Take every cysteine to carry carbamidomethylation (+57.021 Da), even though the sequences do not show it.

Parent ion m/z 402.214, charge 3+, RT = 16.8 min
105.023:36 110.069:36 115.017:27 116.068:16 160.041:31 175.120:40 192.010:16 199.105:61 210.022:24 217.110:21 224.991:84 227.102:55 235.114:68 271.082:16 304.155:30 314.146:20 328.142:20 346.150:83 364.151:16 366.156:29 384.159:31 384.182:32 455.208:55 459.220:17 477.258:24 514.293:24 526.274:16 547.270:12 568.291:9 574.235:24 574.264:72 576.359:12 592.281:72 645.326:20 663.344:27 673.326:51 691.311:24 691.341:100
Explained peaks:
ion	m/z
y1	175.12
y2	304.16
y4	514.29
b2	235.11
b3	364.15
b4	477.26
b5	592.28
b6	691.34
y3-NH3	384.18
b2-H2O	217.11
b3-H2O	346.15
b4-H2O	459.22
b5-H2O	574.26
b6-H2O	673.33
a6	663.34
internal-PE-CO	199.11
internal-PE	227.10
internal-PELD	455.21
imm(H)	110.07
Best hit: HPELDVIPER (very strong)
Chemical formula: C53H85N15O17; Calculated mass: 1203.6248 Da; Cleavages seen: 7 of 9; Residues whose order the peaks leave open: H1-P2, I7-P8

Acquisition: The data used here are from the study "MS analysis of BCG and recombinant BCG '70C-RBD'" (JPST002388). Conditions of this sample: organism: Mycobacterium bovis BCG; medium: Sauton medium; extract: SDS-PAGE gel band, in-gel trypsin digest. Protein cleavage by trypsin. Acquisition was done on TripleTOF 5600.